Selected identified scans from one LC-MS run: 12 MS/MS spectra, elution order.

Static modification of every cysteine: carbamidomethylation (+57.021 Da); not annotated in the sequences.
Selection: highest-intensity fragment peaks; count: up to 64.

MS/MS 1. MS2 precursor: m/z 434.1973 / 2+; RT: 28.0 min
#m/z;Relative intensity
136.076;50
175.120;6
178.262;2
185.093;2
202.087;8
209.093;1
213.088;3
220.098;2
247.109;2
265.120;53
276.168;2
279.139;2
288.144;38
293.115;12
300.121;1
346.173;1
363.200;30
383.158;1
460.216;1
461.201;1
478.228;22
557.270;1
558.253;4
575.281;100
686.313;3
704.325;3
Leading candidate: YEPDSTR
Confidence in the match: 0.99
Matched peaks: y1 at 175.120, y2 at 276.168, y3 at 363.200, y4 at 478.228, y5 at 575.281, y5++ at 288.144, y6 at 704.325, b2 at 293.115, y3-NH3 at 346.173, y4-H2O at 460.216, y4-NH3 at 461.201, y5-H2O at 557.270, y5-NH3 at 558.253, y5-H2O++ at 279.139, y6-H2O at 686.313, a2 at 265.120, internal-PD-CO at 185.093, internal-PD at 213.088, internal-PDS at 300.121, imm Y at 136.076

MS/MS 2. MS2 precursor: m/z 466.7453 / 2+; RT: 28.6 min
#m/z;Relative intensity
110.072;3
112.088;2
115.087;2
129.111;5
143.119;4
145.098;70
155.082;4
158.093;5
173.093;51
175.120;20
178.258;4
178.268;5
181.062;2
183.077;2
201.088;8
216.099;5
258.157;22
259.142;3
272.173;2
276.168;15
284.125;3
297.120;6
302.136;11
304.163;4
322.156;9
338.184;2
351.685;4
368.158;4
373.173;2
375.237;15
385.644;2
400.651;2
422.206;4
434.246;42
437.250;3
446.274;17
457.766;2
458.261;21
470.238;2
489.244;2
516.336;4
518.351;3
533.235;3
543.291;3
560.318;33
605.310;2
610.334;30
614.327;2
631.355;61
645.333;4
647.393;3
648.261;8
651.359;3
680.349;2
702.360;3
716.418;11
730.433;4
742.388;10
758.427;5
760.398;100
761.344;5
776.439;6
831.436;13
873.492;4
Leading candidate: TAEANAVTR
Confidence in the match: 0.99
Matched peaks: y1 at 175.120, y2 at 276.168, y3 at 375.237, y4 at 446.274, y5 at 560.318, y6 at 631.355, y7 at 760.398, y8 at 831.436, b2 at 173.093, b3 at 302.136, b4 at 373.173, y1-NH3 at 158.093, y2-H2O at 258.157, y2-NH3 at 259.142, y5-NH3 at 543.291, y6-NH3 at 614.327, y7-H2O at 742.388, b2-H2O at 155.082, b3-H2O at 284.125, a2 at 145.098, internal-AE-H2O at 183.077, internal-AE at 201.088, imm R-NH3 at 112.088

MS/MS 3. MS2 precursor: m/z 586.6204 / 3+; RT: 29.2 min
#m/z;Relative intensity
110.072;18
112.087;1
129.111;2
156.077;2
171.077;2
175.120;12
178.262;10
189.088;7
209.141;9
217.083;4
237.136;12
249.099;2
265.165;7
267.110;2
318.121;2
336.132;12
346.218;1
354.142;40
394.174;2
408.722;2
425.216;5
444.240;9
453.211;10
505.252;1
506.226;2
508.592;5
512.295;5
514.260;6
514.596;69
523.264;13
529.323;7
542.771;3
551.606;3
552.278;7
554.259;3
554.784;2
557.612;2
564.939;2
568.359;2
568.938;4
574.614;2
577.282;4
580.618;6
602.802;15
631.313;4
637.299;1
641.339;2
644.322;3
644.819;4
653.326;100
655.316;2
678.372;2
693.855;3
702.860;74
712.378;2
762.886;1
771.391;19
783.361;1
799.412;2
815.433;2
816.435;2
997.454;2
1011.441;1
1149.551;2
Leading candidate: SEHVTTSEASAEPTRR
Confidence in the match: 0.99
Matched peaks: y1 at 175.120, y4 at 529.323, y4++ at 265.165, y7 at 816.435, y7++ at 408.722, y8++ at 444.240, y10++ at 552.278, y11++ at 602.802, y12++ at 653.326, y13++ at 702.860, y14++ at 771.391, y14+++ at 514.596, y15+++ at 557.612, b2 at 217.083, b3 at 354.142, b4 at 453.211, b5 at 554.259, y4-NH3 at 512.295, y5-NH3 at 641.339, y6-NH3 at 712.378, y7-NH3 at 799.412, y12-H2O++ at 644.322, y12-NH3++ at 644.819, y13-H2O++ at 693.855, b3-H2O at 336.132, b6-H2O at 637.299, b10-H2O at 1011.441, b10-H2O++ at 506.226, b15-H2O++ at 783.361, a2 at 189.088, a4 at 425.216, prec-H2O+++ at 580.618, internal-HV-CO at 209.141, internal-HV at 237.136, internal-EH-H2O at 249.099, internal-EH at 267.110, imm H at 110.072, imm R-NH3 at 112.087

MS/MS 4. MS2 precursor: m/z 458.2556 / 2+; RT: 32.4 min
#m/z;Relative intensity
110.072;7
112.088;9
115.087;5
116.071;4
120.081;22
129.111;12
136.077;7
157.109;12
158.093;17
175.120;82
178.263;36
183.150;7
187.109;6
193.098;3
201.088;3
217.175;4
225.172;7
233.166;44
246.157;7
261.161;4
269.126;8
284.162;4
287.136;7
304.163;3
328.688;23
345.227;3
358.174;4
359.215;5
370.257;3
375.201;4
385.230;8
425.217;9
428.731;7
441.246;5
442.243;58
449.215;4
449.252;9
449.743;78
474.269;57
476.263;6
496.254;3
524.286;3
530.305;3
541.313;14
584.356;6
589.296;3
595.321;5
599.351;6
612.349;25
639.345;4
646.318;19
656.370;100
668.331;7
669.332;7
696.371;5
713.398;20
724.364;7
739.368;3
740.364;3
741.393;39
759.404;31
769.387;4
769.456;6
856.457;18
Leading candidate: RLGDVAER
Confidence in the match: 0.99
Matched peaks: y1 at 175.120, y2 at 304.163, y3 at 375.201, y4 at 474.269, y5 at 589.296, y6 at 646.318, y7 at 759.404, b4 at 442.243, b5 at 541.313, b6 at 612.349, b7 at 741.393, y1-H2O at 157.109, y1-NH3 at 158.093, y2-NH3 at 287.136, y3-NH3 at 358.174, b4-NH3 at 425.217, b5-NH3 at 524.286, b6-NH3 at 595.321, b7-NH3 at 724.364, a6 at 584.356, a7 at 713.398, prec-H2O++ at 449.252, prec-NH3++ at 449.743, internal-AE at 201.088, imm R-NH3 at 112.088

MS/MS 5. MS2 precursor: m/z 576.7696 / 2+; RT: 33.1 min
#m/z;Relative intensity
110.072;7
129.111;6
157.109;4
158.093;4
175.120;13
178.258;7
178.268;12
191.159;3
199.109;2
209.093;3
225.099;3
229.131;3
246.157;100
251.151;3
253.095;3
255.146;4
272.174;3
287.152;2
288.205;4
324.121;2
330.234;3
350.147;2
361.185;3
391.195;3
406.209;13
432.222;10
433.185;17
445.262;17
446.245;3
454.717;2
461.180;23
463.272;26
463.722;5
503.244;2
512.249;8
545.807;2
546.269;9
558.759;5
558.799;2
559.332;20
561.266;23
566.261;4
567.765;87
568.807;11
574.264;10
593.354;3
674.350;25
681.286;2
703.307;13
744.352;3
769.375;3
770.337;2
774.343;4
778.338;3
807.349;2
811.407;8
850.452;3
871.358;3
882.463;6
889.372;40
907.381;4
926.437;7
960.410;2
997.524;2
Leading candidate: EPDHLEADAR
Confidence in the match: 0.99
Matched peaks: y1 at 175.120, y2 at 246.157, y3 at 361.185, y4 at 432.222, y5 at 561.266, y6 at 674.350, y7 at 811.407, y7++ at 406.209, y8 at 926.437, y8++ at 463.722, y9++ at 512.249, b8 at 907.381, y1-H2O at 157.109, y1-NH3 at 158.093, y2-NH3 at 229.131, y8-H2O++ at 454.717, y9-H2O++ at 503.244, b2-H2O at 209.093, b3-H2O at 324.121, b4-H2O at 461.180, b5-H2O at 574.264, b6-H2O at 703.307, b7-H2O at 774.343, b8-H2O at 889.372, b9-H2O at 960.410, a2 at 199.109, prec-H2O++ at 567.765, internal-DH-CO at 225.099, internal-HL at 251.151, internal-DH at 253.095, internal-PDH at 350.147, imm H at 110.072
Probably mixed in: FRQEHALPR, charge 2, m/z 577.32; its peaks: y2 at 272.174, y5 at 593.354, b6 at 769.375, y7 at 850.452, b7 at 882.463

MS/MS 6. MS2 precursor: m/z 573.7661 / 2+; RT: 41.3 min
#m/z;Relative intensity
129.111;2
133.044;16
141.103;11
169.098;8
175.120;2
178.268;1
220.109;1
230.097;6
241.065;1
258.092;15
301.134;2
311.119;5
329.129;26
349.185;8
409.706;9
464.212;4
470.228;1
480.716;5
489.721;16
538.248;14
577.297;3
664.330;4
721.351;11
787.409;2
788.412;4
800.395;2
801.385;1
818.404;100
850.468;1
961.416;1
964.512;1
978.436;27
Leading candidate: APCPGSLDSSR
Confidence in the match: 0.99
Matched peaks: y1 at 175.120, y3 at 349.185, y4 at 464.212, y5 at 577.297, y6 at 664.330, y7 at 721.351, y8 at 818.404, y8++ at 409.706, y9 at 978.436, y9++ at 489.721, y10++ at 538.248, b2 at 169.098, b3 at 329.129, y8-H2O at 800.395, y8-NH3 at 801.385, y9-NH3 at 961.416, y9-H2O++ at 480.716, b3-H2O at 311.119, a2 at 141.103, a3 at 301.134, internal-PC-CO at 230.097, internal-PC at 258.092, internal-PGSLD at 470.228, imm C(cam) at 133.044

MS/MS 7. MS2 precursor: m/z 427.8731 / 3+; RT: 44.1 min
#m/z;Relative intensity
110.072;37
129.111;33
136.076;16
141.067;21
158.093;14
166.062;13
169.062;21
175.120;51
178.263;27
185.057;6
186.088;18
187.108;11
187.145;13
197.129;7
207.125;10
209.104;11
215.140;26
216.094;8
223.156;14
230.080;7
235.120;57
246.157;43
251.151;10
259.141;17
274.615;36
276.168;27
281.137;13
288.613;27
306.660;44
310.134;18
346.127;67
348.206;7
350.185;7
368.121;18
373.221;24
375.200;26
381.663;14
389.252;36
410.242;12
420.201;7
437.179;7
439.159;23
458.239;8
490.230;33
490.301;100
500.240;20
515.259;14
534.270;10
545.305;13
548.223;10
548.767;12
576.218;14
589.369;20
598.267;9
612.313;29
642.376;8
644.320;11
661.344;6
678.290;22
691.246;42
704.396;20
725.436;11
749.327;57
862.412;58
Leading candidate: ANPHIAGMDEAR
Confidence in the match: 0.99
Matched peaks: y1 at 175.120, y2 at 246.157, y3 at 375.200, y4 at 490.230, y6 at 678.290, y7 at 749.327, y8 at 862.412, y9++ at 500.240, y10++ at 548.767, b2 at 186.088, b4 at 420.201, b7 at 661.344, b2-NH3 at 169.062, b7-NH3 at 644.320, a2 at 158.093, internal-PHI at 348.206, imm H at 110.072

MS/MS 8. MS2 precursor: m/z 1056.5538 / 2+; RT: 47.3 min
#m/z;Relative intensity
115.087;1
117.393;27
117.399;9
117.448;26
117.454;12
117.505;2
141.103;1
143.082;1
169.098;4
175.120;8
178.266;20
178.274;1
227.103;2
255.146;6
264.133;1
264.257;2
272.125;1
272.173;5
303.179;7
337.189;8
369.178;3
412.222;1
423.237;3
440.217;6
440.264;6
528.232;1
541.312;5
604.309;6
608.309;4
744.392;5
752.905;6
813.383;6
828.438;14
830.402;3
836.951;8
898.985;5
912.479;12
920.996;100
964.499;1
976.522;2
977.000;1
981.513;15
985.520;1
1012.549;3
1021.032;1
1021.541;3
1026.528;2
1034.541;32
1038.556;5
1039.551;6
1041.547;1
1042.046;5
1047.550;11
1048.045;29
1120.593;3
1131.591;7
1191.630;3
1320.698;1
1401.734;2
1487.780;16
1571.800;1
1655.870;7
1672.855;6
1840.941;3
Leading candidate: AAEPAPAPAQARPQQSTPAPR
Confidence in the match: 0.99
Matched peaks: y1 at 175.120, y2 at 272.173, y4 at 440.264, y5 at 541.312, y9 at 981.513, y14++ at 752.905, y16++ at 836.951, y18++ at 920.996, y19++ at 985.520, y20++ at 1021.032, b2 at 143.082, b3 at 272.125, b4 at 369.178, b5 at 440.217, b7 at 608.309, b12 at 1131.591, b16 at 1571.800, b17 at 1672.855, b19 at 1840.941, y2-NH3 at 255.146, y4-NH3 at 423.237, y9-NH3 at 964.499, y10-NH3 at 1120.593, y11-NH3 at 1191.630, y14-NH3 at 1487.780, y14-NH3++ at 744.392, y16-NH3 at 1655.870, y16-NH3++ at 828.438, y18-NH3++ at 912.479, y19-H2O++ at 976.522, y19-NH3++ at 977.000, a2 at 115.087, a5 at 412.222, prec-H2O++ at 1047.550, prec-NH3++ at 1048.045, internal-PA-CO at 141.103, internal-PA at 169.098, internal-EP at 227.103, internal-PAPA at 337.189

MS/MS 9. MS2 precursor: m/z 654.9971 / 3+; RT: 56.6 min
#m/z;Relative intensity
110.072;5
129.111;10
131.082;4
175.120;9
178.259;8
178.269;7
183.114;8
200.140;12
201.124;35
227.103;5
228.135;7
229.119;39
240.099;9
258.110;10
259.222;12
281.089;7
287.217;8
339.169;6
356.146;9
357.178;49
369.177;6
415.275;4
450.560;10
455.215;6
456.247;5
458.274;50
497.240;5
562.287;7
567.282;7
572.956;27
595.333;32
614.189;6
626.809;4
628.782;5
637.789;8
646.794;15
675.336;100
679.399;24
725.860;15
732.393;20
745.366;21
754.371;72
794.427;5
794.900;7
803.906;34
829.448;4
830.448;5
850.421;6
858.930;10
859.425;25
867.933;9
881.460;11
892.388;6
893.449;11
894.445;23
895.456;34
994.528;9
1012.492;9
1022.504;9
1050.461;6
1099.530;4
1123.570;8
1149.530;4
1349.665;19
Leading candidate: VEQVGTPEEVYHHPVSR
Confidence in the match: 0.99
Matched peaks: y1 at 175.120, y4 at 458.274, y5 at 595.333, y6 at 732.393, y7 at 895.456, y8 at 994.528, y9 at 1123.570, y9++ at 562.287, y10++ at 626.809, y11 at 1349.665, y11++ at 675.336, y12++ at 725.860, y13++ at 754.371, y14++ at 803.906, y15++ at 867.933, b2 at 229.119, b3 at 357.178, b4 at 456.247, y13-H2O++ at 745.366, y14-H2O++ at 794.900, y15-H2O++ at 858.930, y15-NH3++ at 859.425, b3-H2O at 339.169, a2 at 201.124, internal-QV-CO at 200.140, internal-PE at 227.103, internal-QV at 228.135, internal-EQ-H2O at 240.099, internal-EQ at 258.110, internal-PEE at 356.146, internal-PEEV at 455.215, imm H at 110.072

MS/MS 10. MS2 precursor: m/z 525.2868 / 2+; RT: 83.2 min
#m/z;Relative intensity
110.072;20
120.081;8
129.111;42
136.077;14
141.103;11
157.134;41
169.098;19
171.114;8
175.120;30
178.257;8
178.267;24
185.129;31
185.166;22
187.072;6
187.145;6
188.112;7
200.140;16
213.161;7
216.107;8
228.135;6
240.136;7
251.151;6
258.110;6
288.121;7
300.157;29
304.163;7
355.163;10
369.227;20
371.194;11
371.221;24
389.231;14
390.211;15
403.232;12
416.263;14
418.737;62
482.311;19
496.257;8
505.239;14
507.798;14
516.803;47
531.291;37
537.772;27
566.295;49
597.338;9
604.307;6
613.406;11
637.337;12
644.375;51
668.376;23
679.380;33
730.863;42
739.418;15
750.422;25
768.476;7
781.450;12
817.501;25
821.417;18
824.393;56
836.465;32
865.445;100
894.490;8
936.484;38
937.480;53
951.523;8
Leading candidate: LADALYVER
Confidence in the match: 0.99
Matched peaks: y1 at 175.120, y2 at 304.163, y3 at 403.232, y4 at 566.295, y5 at 679.380, y6 at 750.422, y7 at 865.445, y8 at 936.484, b2 at 185.129, b3 at 300.157, b4 at 371.194, a2 at 157.134, internal-ADA at 258.110, imm Y at 136.077
Probably mixed in: IGETVHLGYVDQSR, charge 3, m/z 525.27; its peaks: b2 at 171.114, y3 at 390.211, y4 at 505.239, y5 at 604.307, b6 at 637.337, y7 at 824.393, y8 at 937.480

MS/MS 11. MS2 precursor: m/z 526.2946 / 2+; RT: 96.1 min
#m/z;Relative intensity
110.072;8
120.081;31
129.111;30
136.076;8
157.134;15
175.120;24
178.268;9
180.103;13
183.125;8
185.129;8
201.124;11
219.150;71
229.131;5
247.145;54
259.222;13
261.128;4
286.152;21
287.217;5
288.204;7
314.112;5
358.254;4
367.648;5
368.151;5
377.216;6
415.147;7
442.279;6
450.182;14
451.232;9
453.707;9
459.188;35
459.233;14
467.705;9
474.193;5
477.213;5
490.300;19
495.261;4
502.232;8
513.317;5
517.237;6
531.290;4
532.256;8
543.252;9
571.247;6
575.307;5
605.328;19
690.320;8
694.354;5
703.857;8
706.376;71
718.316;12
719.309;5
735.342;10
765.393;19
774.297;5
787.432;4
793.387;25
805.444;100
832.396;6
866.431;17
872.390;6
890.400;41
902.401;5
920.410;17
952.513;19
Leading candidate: VFVTDLTTR
Confidence in the match: 0.99
Matched peaks: y1 at 175.120, y3 at 377.216, y4 at 490.300, y5 at 605.328, y6 at 706.376, y7 at 805.444, y8 at 952.513, b2 at 247.145, y7-H2O at 787.432, a2 at 219.150, internal-VT at 201.124, imm F at 120.081

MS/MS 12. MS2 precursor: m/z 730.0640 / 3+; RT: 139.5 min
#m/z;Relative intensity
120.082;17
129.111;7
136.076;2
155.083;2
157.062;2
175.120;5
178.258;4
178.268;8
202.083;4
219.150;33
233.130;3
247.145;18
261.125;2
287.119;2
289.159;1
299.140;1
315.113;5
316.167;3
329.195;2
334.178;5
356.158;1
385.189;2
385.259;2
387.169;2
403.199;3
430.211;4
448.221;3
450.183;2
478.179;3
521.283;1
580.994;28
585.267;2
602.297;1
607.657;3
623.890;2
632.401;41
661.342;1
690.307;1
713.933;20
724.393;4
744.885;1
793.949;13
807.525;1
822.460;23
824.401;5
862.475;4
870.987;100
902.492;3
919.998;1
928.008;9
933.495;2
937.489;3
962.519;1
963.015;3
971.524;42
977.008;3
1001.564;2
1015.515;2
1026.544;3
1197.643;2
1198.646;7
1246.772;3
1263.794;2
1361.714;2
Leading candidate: FVSNPGCYPTGAIGLIRPLR
Confidence in the match: 0.90
Matched peaks: y1 at 175.120, y3 at 385.259, y12 at 1263.794, y12++ at 632.401, y13++ at 713.933, y14++ at 793.949, y15++ at 822.460, y16++ at 870.987, y17++ at 928.008, y18++ at 971.524, b2 at 247.145, b3 at 334.178, b4 at 448.221, b6 at 602.297, y7-NH3 at 807.525, y12-NH3 at 1246.772, y12-NH3++ at 623.890, y16-NH3++ at 862.475, y18-H2O++ at 962.519, y18-NH3++ at 963.015, b3-H2O at 316.167, b4-H2O at 430.211, b6-NH3 at 585.267, a2 at 219.150, prec-NH3+++ at 724.393, internal-PG at 155.083, internal-SN at 202.083, internal-YP-CO at 233.130, internal-YP at 261.125, internal-PGC at 315.113, internal-SNPG at 356.158, internal-PGCY at 478.179, imm F at 120.082, imm Y at 136.076

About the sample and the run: The sample derives from Rhizobium etli CFN 42. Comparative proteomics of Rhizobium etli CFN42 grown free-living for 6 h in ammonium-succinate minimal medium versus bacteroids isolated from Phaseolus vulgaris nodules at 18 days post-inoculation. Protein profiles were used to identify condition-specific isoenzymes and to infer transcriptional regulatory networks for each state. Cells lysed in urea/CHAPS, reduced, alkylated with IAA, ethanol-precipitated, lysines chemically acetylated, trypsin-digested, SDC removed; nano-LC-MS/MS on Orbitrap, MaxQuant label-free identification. The protease used was trypsin. The instrument was LTQ, and the fragmentation method was HCD.